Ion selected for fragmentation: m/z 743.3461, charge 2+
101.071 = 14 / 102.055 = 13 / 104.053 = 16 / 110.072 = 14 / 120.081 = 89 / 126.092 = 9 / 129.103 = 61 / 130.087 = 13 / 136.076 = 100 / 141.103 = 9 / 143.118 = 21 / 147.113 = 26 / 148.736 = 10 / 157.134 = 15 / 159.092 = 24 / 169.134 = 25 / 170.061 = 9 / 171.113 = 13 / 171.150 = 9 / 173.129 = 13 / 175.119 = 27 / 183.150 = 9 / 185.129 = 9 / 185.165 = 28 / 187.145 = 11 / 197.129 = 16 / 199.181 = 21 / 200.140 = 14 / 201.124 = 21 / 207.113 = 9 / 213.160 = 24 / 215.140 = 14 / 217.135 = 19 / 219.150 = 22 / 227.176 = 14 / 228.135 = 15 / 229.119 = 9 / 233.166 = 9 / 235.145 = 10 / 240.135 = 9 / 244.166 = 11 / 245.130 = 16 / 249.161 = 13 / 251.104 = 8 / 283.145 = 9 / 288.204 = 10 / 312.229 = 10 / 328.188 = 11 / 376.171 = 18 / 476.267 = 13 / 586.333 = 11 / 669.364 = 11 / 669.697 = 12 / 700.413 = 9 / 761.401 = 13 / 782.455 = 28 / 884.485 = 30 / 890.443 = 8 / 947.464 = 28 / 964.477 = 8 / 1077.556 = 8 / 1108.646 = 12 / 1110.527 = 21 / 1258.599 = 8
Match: MPFYGEGLDGLMR (0.99)
Elemental formula: C66H100N16O19S2; Error: -1.0 ppm; Backbone bonds with an ion: 6 of 12; Neutral mass: 1484.678 Da
Annotation:
  102.055 immonium E
  104.053 immonium M
  120.081 immonium F
  136.076 immonium Y
  175.119 y(1)
  376.171 b(3)
  476.267 y(4)
  761.401 y(7)
  890.443 y(8)
  947.464 y(9)
  1110.527 y(10)

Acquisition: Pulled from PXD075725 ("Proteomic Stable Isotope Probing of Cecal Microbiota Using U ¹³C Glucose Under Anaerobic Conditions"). The sample: organism: mouse cecal microbiota; treatment: 100% U-13C glucose labelling; medium: deoxygenated M9 medium with 0.3 g/L sodium thioglycolate; setting: anaerobic incubation. The protease here was trypsin. Setup: Orbitrap Fusion Lumos, HCD.